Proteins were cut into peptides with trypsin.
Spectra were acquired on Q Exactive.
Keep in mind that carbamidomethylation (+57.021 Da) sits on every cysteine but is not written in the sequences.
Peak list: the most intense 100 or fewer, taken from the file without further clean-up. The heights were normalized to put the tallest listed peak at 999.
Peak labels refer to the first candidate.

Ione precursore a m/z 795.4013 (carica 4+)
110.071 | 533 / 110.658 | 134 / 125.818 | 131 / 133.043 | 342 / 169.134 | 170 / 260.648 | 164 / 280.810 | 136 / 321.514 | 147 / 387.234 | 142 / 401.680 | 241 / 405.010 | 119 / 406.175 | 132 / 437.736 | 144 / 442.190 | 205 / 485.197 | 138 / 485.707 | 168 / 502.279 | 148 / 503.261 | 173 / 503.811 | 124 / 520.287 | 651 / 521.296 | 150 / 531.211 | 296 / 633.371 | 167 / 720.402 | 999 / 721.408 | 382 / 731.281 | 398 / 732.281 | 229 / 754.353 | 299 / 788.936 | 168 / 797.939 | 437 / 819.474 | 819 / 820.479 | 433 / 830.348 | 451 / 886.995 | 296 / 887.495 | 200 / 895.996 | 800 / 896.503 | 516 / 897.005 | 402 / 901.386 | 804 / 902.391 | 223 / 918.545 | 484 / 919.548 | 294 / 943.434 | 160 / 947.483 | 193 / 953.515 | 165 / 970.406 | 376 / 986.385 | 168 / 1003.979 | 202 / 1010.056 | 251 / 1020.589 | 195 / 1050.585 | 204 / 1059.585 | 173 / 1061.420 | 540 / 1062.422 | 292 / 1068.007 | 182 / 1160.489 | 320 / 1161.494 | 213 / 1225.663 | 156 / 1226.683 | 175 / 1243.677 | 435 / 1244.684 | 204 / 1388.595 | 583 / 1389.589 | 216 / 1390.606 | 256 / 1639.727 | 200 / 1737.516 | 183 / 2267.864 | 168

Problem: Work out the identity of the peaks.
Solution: y4 = 520.287, y4²⁺ = 260.648, y5 = 633.371, y6 = 720.402, y7 = 819.474, y8 = 918.545, y11 = 1243.677, y14²⁺ = 797.939, y16²⁺ = 895.996, y17²⁺ = 953.515, y18²⁺ = 1010.056, y19²⁺ = 1059.585, b6 = 731.281, b7 = 830.348, b8 = 901.386, b9 = 1061.420, b9²⁺ = 531.211, b10 = 1160.489, b12 = 1388.595, b20³⁺ = 754.353, y4-H2O = 502.279, y4-NH3 = 503.261, y11-H2O = 1225.663, y14-H2O²⁺ = 788.936, y16-H2O²⁺ = 886.995, y19-H2O²⁺ = 1050.585, b8-H2O²⁺ = 442.190, imm. H = 110.071, imm. C(cam) = 133.043, y6 13C = 721.408, b6 13C = 732.281, y7 13C = 820.479, y16-H2O²⁺ 13C = 887.495, y16²⁺ 13C = 896.503, y16²⁺ 13C2 = 897.005, b8 13C = 902.391, y8 13C = 919.548, b9 13C = 1062.422, b10 13C = 1161.494, y11 13C = 1244.684, b12 13C = 1389.589

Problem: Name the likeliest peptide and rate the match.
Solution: SCRPN(+0.98)DVACVLDPVHTISHTVVSLPTFR
Chance of being right: 95%
Close rivals: none found

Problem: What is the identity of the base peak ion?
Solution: The peak at m/z 720.402 belongs to y6, i.e. the last 6 residues (SLPTFR), charge 1+.